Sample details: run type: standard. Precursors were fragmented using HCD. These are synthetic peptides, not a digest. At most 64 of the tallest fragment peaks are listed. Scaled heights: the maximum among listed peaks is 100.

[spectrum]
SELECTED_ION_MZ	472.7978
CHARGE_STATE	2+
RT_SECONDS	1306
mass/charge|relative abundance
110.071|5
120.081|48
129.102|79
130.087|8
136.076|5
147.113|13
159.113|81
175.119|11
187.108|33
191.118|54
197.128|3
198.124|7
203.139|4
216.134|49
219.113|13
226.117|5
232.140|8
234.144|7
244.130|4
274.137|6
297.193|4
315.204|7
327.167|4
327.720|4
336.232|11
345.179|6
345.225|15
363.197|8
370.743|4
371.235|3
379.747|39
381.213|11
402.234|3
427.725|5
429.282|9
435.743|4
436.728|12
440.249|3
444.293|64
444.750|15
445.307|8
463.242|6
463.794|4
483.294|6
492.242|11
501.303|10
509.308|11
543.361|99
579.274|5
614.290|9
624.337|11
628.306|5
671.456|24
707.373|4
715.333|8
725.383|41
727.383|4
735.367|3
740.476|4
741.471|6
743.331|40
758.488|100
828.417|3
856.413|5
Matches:
#1 SVSKVVLGR [very strong]
Modifications: none
Chemical formula: C41H77N13O12
Error: -0.4 ppm
Backbone bonds with an ion: 8 of 8
What each peak is: 175.119 = y1+, 232.140 = y2+, 345.225 = y3+, 444.293 = y4+, 543.361 = y5+, 671.456 = y6+, 336.232 = y6++, 758.488 = y7+, 379.747 = y7++, 429.282 = y8++, 187.108 = b2+, 274.137 = b3+, 402.234 = b4+, 501.303 = b5+, 327.720 = y6-NH3++, 740.476 = y7-H2O+, 370.743 = y7-H2O++, 371.235 = y7-NH3++, 483.294 = b5-H2O+, 159.113 = a2+, 463.794 = precursor-H2O++, 198.124 = int. SK-H2O, 216.134 = int. SK, 297.193 = int. VSK-H2O, 315.204 = int. VSK